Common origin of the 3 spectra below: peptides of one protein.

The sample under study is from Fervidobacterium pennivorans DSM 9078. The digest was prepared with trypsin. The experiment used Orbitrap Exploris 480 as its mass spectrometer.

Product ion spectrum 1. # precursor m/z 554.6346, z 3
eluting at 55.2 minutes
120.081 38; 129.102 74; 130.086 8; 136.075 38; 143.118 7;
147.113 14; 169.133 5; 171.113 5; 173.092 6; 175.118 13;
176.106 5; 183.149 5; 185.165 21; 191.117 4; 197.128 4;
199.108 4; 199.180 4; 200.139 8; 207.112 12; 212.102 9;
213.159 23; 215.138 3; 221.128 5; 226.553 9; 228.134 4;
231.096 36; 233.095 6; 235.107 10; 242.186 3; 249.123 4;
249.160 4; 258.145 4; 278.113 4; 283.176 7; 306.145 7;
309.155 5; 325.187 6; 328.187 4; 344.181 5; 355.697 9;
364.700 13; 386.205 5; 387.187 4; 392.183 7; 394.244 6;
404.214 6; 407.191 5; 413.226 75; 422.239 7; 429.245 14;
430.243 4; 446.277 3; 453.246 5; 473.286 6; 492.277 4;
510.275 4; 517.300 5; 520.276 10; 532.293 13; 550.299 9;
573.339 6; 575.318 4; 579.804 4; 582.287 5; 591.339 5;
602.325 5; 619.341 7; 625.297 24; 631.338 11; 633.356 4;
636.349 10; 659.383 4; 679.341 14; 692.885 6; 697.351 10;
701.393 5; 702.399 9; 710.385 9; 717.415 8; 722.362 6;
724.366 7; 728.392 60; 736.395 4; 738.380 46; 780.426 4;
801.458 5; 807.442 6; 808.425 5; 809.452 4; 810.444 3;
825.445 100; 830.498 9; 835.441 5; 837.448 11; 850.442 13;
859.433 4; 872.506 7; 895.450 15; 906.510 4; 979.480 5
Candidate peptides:
#1 FAKYDIVPPNIQEK - 99%
Fragment matches:
- 147.11: y1
- 404.21: y3
- 517.30: y4
- 631.34: y5
- 728.39: y6
- 364.70: y6(2+)
- 825.45: y7
- 413.23: y7(2+)
- 510.28: b4
- 625.30: b5
- 738.38: b6
- 837.45: b7
- 129.10: y1-H2O
- 130.09: y1-NH3
- 258.15: y2-H2O
- 386.21: y3-H2O
- 387.19: y3-NH3
- 710.39: y6-H2O
- 355.70: y6-H2O(2+)
- 807.44: y7-H2O
- 808.43: y7-NH3
- 906.51: y8-H2O
- 191.12: a2
- 809.45: a7
- 169.13: internal VP-CO
- 185.17: internal IV-CO
- 197.13: internal VP
- 200.14: internal AK
- 212.10: internal PN
- 213.16: internal IV
- 228.13: internal NI
- 309.16: internal PPN
- 325.19: internal PNI
- 328.19: internal DIV
- 392.18: internal YDI
- 407.19: internal KYD
- 422.24: internal PPNI
- 453.25: internal PNIQ
- 520.28: internal KYDI
- 550.30: internal PPNIQ
- 582.29: internal PNIQE
- 679.34: internal PPNIQE
- 120.08: immonium F
- 136.08: immonium Y
Another precursor seems to contribute: SFAVVANEIR/2 at m/z 553.30, with y1 175.12, b2 235.11, b3 306.15, b6 575.32, y5 602.33, y6 701.39

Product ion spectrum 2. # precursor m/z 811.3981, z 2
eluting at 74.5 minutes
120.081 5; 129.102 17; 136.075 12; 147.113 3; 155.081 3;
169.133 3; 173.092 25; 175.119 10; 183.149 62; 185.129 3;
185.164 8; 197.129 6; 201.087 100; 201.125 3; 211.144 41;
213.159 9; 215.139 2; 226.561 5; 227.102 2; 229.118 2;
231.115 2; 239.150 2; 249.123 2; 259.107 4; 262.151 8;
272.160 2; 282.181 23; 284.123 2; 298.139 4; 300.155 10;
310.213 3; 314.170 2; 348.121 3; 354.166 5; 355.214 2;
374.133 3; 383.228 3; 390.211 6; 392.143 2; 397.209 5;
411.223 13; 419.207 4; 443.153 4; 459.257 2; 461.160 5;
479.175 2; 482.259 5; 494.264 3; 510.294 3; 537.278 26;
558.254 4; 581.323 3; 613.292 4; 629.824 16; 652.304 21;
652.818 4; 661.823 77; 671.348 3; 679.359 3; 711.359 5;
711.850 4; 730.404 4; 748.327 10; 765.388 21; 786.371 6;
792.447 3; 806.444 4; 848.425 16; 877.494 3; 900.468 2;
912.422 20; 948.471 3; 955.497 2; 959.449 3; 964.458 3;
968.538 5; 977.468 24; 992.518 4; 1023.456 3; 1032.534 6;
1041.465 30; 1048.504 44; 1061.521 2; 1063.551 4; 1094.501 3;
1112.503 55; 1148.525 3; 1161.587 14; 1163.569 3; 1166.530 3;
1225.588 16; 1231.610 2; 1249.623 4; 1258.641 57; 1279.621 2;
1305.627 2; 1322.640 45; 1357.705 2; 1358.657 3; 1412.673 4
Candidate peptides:
#1 AEVPLAEM(ox)LDFQSR - 99%
Fragment matches:
- 175.12: y1
- 262.15: y2
- 390.21: y3
- 537.28: y4
- 652.30: y5
- 765.39: y6
- 912.42: y7
- 1041.47: y8
- 1112.50: y9
- 1225.59: y10
- 613.29: y10(2+)
- 1322.64: y11
- 661.82: y11(2+)
- 711.36: y12(2+)
- 201.09: b2
- 300.16: b3
- 397.21: b4
- 510.29: b5
- 581.32: b6
- 848.43: y7-CH4SO
- 977.47: y8-CH4SO
- 1023.46: y8-H2O
- 1048.50: y9-CH4SO
- 1094.50: y9-H2O
- 1161.59: y10-CH4SO
- 1258.64: y11-CH4SO
- 629.82: y11-CH4SO(2+)
- 652.82: y11-H2O(2+)
- 1357.71: y12-CH4SO
- 679.36: y12-CH4SO(2+)
- 173.09: a2
- 272.16: a3
- 169.13: internal VP-CO
- 183.15: internal PL-CO
- 185.13: internal LA
- 197.13: internal VP
- 201.13: internal EV-CO
- 211.14: internal PL
- 229.12: internal EV
- 282.18: internal PLA
- 310.21: internal VPL
- 314.17: internal LAE
- 348.12: internal AEM(ox)
- 411.22: internal PLAE
- 120.08: immonium F

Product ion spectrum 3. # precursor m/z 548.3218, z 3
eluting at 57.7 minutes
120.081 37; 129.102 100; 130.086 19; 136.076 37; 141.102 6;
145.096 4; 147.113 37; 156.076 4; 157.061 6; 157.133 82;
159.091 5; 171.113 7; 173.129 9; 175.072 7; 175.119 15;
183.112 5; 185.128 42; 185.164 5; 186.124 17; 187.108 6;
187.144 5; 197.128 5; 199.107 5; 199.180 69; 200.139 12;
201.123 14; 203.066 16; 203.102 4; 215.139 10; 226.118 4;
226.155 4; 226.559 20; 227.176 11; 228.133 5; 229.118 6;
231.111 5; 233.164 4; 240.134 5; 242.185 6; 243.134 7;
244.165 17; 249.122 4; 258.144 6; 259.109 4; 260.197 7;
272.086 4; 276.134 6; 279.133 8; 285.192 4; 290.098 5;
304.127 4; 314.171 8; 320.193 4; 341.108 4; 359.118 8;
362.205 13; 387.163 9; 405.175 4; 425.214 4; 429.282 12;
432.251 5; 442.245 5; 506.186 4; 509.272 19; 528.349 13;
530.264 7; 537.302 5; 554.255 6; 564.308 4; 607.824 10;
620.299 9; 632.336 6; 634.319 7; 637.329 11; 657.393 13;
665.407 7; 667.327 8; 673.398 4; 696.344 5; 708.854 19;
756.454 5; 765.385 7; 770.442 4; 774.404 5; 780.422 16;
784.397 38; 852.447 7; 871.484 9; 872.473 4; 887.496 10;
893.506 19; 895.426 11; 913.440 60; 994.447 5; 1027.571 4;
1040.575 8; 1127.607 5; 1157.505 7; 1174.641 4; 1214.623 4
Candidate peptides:
#1 LKNIFGVDVEVGKPK - 99%
Fragment matches:
- 147.11: y1
- 244.17: y2
- 429.28: y4
- 528.35: y5
- 657.39: y6
- 756.45: y7
- 871.48: y8
- 1027.57: y10
- 1174.64: y11
- 242.19: b2
- 673.40: b6
- 887.50: b8
- 129.10: y1-H2O
- 130.09: y1-NH3
- 320.19: y6-H2O(2+)
- 226.16: b4-H2O(2+)
- 120.08: immonium F
Another precursor seems to contribute: ALEFQFSQK/2 at m/z 549.28, with b2 185.13, b3 314.17, y3 362.21, y4 509.27, y5 637.33, y6 784.40, y7 913.44

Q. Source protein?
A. Elongation factor G (Ferpe_0029, H9U9J8).

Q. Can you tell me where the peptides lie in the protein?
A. LKNIFGVDVEVGKPK (449-463), AEVPLAEMLDFQSR (629-642), FAKYDIVPPNIQEK (657-670).

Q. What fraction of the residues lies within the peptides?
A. They cover 6% of the protein, 43 of its 685 residues.